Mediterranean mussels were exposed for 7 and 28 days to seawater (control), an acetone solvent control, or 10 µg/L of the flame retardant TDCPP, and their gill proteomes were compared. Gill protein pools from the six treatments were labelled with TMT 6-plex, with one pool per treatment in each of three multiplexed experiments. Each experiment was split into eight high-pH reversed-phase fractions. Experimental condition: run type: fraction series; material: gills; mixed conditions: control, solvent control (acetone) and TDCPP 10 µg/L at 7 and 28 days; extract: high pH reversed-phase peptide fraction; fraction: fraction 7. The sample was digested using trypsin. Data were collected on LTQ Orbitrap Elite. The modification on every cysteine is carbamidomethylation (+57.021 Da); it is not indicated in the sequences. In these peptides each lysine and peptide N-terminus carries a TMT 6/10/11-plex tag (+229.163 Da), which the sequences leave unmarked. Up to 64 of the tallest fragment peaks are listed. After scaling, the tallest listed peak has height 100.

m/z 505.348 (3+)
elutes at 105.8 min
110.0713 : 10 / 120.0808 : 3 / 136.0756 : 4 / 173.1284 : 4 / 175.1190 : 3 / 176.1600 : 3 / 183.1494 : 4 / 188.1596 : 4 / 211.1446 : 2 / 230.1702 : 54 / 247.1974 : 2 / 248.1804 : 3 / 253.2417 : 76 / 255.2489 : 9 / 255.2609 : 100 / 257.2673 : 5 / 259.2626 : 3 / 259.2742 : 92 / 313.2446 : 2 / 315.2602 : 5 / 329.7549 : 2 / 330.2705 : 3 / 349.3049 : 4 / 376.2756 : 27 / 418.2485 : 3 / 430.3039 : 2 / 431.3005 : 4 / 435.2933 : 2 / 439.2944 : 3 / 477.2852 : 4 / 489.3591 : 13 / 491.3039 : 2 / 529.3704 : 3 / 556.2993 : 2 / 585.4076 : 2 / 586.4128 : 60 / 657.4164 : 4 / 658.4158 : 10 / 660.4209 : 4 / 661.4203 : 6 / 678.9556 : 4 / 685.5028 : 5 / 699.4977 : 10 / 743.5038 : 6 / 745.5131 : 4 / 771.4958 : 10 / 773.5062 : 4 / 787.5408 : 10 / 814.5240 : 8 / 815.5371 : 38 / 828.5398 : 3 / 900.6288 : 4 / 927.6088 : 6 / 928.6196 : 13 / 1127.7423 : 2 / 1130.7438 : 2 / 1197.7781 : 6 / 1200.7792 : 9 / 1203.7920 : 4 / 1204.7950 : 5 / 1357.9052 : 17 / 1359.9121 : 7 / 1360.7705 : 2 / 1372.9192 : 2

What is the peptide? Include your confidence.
{"KVEIPLK": 0.99}

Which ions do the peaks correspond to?
376.2756 → y1
489.3591 → y2
586.4128 → y3
699.4977 → y4
828.5398 → y5
927.6088 → y6
815.5371 → b3
928.6196 → b4
787.5408 → a3
900.6288 → a4
230.1702 → intact tag

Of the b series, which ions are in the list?
b3 and b4.

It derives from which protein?
Calponin-homology (CH) domain-containing protein (MGAL_10B092334B, A0A8B6CEG0), residues 955 to 961.

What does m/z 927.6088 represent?
The signal at m/z 927.6088 is annotated y6: the last 6 residues (VEIPLK), charge 1+.